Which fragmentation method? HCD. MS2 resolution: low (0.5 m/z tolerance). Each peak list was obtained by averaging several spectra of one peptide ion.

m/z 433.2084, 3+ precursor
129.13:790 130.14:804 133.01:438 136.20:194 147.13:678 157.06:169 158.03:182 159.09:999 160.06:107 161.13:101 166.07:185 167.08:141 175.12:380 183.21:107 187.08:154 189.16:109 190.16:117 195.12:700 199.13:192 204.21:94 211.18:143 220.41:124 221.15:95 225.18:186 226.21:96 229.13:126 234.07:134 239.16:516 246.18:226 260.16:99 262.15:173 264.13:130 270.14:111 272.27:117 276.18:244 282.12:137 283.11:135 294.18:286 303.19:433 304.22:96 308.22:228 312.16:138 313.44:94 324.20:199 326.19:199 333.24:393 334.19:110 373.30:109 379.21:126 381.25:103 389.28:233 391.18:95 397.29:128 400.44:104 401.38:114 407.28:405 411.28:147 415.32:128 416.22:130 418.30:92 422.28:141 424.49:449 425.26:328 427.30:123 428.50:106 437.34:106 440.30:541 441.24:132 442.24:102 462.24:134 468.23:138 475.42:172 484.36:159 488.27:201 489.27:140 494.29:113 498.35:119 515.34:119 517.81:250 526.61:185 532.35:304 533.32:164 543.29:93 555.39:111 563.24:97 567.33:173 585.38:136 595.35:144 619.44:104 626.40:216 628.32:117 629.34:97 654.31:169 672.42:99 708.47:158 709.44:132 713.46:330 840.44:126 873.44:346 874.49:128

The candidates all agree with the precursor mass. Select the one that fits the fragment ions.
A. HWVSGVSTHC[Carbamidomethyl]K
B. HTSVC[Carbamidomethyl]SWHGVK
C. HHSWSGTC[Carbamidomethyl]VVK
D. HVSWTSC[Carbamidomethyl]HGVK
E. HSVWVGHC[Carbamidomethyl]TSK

The answer is HTSVC[Carbamidomethyl]SWHGVK, option B. How many b and y ions does each candidate match? 5 for A, 17 for B, 6 for C, 8 for D and 6 for E.

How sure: 99%
Annotated peaks: y1+ (147.13), y2+ (246.18), y3+ (303.19), y4+ (440.30), y5+ (626.40), y6+ (713.46), y7+ (873.44), y7++ (437.34), b2+ (239.16), b3+ (326.19), b5+ (585.38), b8++ (498.35), y1-H2O+ (129.13), y1-NH3+ (130.14), y4-H2O+ (422.28), b4-H2O+ (407.28), a2+ (211.18), Imm-W (159.09), y4+ iso1 (441.24), y7+ iso1 (874.49)